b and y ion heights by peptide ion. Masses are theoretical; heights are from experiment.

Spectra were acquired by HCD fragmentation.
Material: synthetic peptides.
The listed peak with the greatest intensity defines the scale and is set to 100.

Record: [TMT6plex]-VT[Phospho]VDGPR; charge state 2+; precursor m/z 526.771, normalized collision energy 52
-----
175.12  42 y1
272.17  6 y2
329.19  100 y3
329.24  19 b1
444.22  1 y4
543.29  2 y5
-----

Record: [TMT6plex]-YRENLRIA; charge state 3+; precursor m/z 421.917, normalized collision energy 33
-----
203.14  40 y2
275.17  40 b2++
339.69  40 b3++
359.24  60 y3
393.23  80 b1
396.71  100 b4++
436.26  20 y7++
453.26  100 b5++
531.31  20 b6++
586.37  80 y5
715.41  40 y6
-----

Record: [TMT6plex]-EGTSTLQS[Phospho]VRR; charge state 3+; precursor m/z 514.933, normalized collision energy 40
-----
166.11  6 y2++
175.12  100 y1
215.65  25 y3++
331.22  11 y2
359.21  19 b1
416.23  20 b2
430.29  6 y3
517.28  57 b3
604.31  72 b4
705.36  100 b5
818.45  16 b6
-----

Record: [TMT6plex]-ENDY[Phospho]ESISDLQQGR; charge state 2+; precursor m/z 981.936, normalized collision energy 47
-----
175.12  54 y1
232.14  23 y2
359.21  53 b1
360.20  21 y3
473.26  20 b2
488.26  12 y4
588.28  100 b3
601.34  83 y5
716.37  8 y6
803.40  8 y7
831.31  15 b4
960.35  13 b5
1003.52  8 y9
1047.39  7 b6
-----

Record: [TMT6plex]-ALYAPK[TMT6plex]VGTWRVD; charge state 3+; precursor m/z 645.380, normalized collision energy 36
-----
134.04  4 y1
233.11  11 y2
301.21  56 b1
389.21  4 y3
414.29  49 b2
551.85  76 b6++
575.29  9 y4
577.35  71 b3
595.35  9 y8++
601.39  96 b7++
629.90  22 b8++
643.87  100 y9++
648.39  62 b4
679.39  40 y10++
680.42  58 b9++
733.36  27 y6
760.92  44 y11++
773.46  29 b10++
817.47  44 y12++
832.43  20 y7
1286.74  16 y9
1357.78  4 y10
-----

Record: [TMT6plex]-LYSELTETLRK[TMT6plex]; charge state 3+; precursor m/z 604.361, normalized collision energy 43
-----
266.69  3 y2++
323.23  11 y3++
343.25  94 b1
373.76  46 y4++
376.28  99 y1
438.28  5 y5++
488.80  5 y6++
506.32  41 b2
532.38  5 y2
545.35  26 y7++
593.35  38 b3
609.87  5 y8++
645.46  2 y3
653.38  17 y9++
718.40  6 b10++
722.39  100 b4
734.91  31 y10++
746.51  7 y4
835.48  30 b5
875.55  5 y5
936.52  11 b6
976.60  11 y6
1065.57  7 b7
1089.68  9 y7
1166.61  3 b8
1218.73  4 y8
1279.70  2 b9
1305.76  9 y9
1468.82  3 y10
-----

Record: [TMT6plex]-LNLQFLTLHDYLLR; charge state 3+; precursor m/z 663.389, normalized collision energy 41
-----
175.12  31 y1
288.20  5 y2
343.25  20 b1
401.29  5 y3
408.72  23 y6++
457.30  81 b2
465.26  2 y7++
564.35  56 y4
570.38  49 b3
645.86  2 y10++
679.38  39 y5
698.44  100 b4
712.91  4 b10++
816.44  36 y6
845.51  39 b5
929.52  17 y7
958.59  11 b6
1030.57  27 y8
1059.64  6 b7
1143.65  9 y9
1172.72  1 b8
1290.72  5 y10
1418.78  1 y11
-----

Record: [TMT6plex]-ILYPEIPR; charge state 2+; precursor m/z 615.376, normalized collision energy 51
-----
175.12  59 y1
272.17  44 y2
306.18  1 y5++
343.25  93 b1
385.26  17 y3
456.34  100 b2
514.30  2 y4
611.35  11 y5
619.40  53 b3
716.45  2 b4
774.41  3 y6
845.50  4 b5
887.50  4 y7
-----

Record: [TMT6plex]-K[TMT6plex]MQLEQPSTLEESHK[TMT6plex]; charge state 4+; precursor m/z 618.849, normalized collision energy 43
-----
257.17  35 y2++
294.22  5 b1++
300.69  10 y3++
359.74  9 b2++
376.28  100 y1
423.77  51 b3++
480.31  39 b4++
513.33  31 y2
544.83  84 b5++
587.43  6 b1
600.37  29 y3
608.86  96 b6++
657.39  2 b7++
700.90  9 b8++
718.47  4 b2
729.41  15 y4
751.43  3 b9++
846.53  6 b3
858.45  9 y5
959.61  4 b4
971.54  2 y6
1088.65  8 b5
1159.62  1 y8
1216.71  6 b6
1256.67  1 y9
-----

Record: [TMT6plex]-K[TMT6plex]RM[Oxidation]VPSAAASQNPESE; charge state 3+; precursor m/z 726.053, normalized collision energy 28
-----
148.06  3 y1
235.09  15 y2
461.19  41 y4
495.32  1 b4++
575.23  5 y5
622.88  1 b7++
658.40  4 b8++
693.92  8 b9++
737.43  6 b10++
801.46  25 b11++
858.48  100 b12++
971.53  13 b14++
1015.05  1 b15++
-----

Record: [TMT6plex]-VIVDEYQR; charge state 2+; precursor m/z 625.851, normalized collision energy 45
-----
175.12  100 y1
303.18  11 y2
329.24  66 b1
442.32  36 b2
466.24  28 y3
541.39  19 b3
595.28  52 y4
656.42  71 b4
785.46  22 b5
922.46  7 y7
-----

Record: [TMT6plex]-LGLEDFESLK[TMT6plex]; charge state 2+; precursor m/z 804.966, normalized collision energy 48
-----
343.25  71 b1
376.28  68 y1
400.28  100 b2
489.36  18 y2
513.36  33 b3
576.39  25 y3
642.40  22 b4
705.43  5 y4
757.43  75 b5
852.50  8 y5
904.50  9 b6
1033.54  9 b7
1096.57  2 y7
1120.57  4 b8
-----

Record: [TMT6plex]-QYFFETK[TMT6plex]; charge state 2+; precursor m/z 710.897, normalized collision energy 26
-----
358.23  100 b1
376.28  31 y1
477.32  53 y2
521.29  57 b2
532.29  3 y6++
606.37  31 y3
668.36  43 b3
753.43  49 y4
815.43  17 b4
900.50  38 y5
944.47  32 b5
1045.52  11 b6
1063.57  57 y6
-----

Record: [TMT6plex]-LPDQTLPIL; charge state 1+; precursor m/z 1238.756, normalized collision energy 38
-----
245.19  2 y2
342.24  9 y3
343.25  100 b1
440.31  3 b2
455.32  1 y4
555.33  69 b3
683.39  36 b4
784.44  43 b5
897.52  13 b6
994.58  2 b7
1107.66  1 b8
-----